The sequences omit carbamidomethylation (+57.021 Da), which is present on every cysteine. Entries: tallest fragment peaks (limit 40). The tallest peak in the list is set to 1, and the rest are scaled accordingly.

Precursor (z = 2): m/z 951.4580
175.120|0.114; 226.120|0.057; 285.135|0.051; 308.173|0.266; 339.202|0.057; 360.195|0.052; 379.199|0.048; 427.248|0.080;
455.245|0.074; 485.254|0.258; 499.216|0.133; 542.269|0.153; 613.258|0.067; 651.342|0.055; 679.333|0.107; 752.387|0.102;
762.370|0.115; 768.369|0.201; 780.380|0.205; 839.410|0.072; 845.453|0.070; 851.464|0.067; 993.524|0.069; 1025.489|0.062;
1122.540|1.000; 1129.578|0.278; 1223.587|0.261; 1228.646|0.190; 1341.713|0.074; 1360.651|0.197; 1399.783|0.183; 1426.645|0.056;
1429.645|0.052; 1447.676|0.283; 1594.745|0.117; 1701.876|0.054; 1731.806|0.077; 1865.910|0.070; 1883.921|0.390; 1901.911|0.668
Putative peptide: IGHFSHTPWAPADYFR, 0.99
Bond coverage: 11 of 15 | Order not shown by the fragments: I1-G2, P11-D13, Y14-F15
Fragment assignments: 1122.540 = y9, 1901.911 = precursor, 1447.676 = y12, 308.173 = b3, 1223.587 = y10, 485.254 = y3, 780.380 = b7, 768.369 = y6, 1360.651 = y11, 542.269 = b5, 1594.745 = y13, 762.370 = b7-H2O, 175.120 = y1, 679.333 = b6, 752.387 = a7, 427.248 = a4, 1731.806 = y14, 455.245 = b4, 839.410 = y7, 1025.489 = y8, 651.342 = a6, 285.135 = internal HF

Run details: This sample is of Streptomyces rimosus subsp. rimosus origin. Recorded for this sample: material: cells. Proteins were subjected to digestion with trypsin. Instrument: Q Exactive HF. Where isotope peaks gave a fragment's charge, it was converted to its singly charged m/z.